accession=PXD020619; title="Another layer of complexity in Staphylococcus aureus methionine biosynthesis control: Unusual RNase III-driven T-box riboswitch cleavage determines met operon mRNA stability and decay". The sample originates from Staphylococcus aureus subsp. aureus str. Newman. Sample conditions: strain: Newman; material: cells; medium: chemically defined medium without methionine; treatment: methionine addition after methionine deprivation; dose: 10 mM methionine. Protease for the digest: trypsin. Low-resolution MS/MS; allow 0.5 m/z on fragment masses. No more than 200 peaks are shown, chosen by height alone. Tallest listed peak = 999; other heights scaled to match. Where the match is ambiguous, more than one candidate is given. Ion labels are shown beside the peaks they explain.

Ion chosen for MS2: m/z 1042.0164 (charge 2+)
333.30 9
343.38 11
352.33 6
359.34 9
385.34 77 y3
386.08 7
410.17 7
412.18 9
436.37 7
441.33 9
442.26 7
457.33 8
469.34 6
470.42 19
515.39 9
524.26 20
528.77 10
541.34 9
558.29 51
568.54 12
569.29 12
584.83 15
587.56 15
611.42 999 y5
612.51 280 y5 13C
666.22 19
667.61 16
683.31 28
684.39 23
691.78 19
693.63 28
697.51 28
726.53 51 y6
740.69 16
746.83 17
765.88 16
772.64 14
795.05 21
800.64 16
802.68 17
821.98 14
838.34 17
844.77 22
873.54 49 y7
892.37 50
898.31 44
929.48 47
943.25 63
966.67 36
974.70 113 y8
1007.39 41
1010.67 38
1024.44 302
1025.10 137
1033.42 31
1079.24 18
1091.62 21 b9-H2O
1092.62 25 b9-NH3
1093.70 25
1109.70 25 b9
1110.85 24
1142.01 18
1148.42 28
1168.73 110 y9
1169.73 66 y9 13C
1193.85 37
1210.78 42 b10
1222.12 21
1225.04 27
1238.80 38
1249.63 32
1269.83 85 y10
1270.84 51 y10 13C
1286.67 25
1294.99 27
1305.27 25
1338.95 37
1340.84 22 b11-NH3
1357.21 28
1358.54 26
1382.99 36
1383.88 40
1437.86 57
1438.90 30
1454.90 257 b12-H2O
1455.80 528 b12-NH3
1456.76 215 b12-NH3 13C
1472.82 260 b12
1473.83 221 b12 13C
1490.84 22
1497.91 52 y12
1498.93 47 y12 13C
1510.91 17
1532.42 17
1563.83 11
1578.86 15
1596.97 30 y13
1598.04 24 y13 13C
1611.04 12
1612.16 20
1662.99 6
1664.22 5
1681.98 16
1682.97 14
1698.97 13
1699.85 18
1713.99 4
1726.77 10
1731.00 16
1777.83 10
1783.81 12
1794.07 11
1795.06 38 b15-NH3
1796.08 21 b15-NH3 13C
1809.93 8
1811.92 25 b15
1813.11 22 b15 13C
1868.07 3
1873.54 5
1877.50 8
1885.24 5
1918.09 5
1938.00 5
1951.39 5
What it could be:
  QATWVDLTH[+57.0215]TFDPEIPR | 0.90
Molecular formula: C94H139N25O29
Monoisotopic mass: 2082.0171 Da
Explained intensity: 62%
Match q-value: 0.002
From protein: Uncharacterized protein (NWMN_0347, A0A0H3K6W6)
Protein positions: 15-31
Protein's organism: Staphylococcus aureus
Observed mass: 2082.018 Da
Residues the ladder does not order: Q1-W4, D6-L7, P13-E14, P16-R17